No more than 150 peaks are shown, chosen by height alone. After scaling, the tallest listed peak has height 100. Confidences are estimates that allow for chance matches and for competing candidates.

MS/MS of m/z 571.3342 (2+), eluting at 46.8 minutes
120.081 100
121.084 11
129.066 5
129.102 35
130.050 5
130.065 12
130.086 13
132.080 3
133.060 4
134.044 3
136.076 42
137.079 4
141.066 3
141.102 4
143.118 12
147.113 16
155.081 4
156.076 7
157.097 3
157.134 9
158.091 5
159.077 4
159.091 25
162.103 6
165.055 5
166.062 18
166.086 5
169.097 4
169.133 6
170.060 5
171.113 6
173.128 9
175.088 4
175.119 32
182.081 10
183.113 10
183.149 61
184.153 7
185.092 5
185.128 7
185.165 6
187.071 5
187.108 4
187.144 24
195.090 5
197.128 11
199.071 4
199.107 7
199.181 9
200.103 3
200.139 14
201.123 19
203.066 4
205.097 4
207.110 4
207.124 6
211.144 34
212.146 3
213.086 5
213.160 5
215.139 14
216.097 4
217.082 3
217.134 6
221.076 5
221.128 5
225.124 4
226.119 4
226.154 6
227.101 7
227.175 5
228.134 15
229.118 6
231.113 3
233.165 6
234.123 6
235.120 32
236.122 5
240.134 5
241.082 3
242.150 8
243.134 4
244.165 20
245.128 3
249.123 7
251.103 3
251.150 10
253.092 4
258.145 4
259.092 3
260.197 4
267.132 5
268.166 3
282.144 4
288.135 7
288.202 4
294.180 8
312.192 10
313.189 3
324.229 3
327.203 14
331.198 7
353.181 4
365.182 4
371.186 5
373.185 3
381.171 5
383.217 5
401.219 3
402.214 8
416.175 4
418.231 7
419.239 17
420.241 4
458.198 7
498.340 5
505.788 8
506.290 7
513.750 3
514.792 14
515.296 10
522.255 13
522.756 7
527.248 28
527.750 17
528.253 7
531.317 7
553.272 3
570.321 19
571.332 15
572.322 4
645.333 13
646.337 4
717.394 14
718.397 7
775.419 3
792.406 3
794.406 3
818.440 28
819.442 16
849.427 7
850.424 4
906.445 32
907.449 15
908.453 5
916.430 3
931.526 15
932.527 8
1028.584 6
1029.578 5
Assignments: 147.113 y1, 244.165 y2, 331.198 y3, 418.231 y4, 531.317 y5, 717.394 y6, 818.440 y7, 931.526 y8, 1028.584 y9, 514.792 y9(2+), 211.144 b2, 324.229 b3, 129.102 y1-H2O, 130.086 y1-NH3, 226.154 y2-H2O, 313.189 y3-H2O, 505.788 y9-H2O(2+), 183.149 a2, 571.332 precursor(2+), 294.180 internal PLT-H2O, 312.192 internal PLT, 401.219 internal LTW, 159.091 immonium W, 184.153 a2 iso1, 212.146 b2 iso1, 506.290 y9-H2O(2+) iso1, 515.296 y9(2+) iso1, 718.397 y6 iso1, 819.442 y7 iso1, 932.527 y8 iso1, 1029.578 y9 iso1
Top candidate: LPLTWLSSPK - 99%
Mods: none; Molecular formula: C55H88N12O14; Monoisotopic mass: 1140.6543 Da; Mass error: -0.4 ppm; Share of listed intensity explained: 30%; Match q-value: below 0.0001; Neutral mass: 1140.654 Da; Residues whose order the peaks leave open: none

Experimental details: The sample was obtained from Mus musculus. Sample conditions: material: kidney mitochondrial membranes; genotype: wild type; health: healthy; time: age 4-5 weeks. Peptides were produced with trypsin as the protease. Acquired on Q Exactive HF with HCD.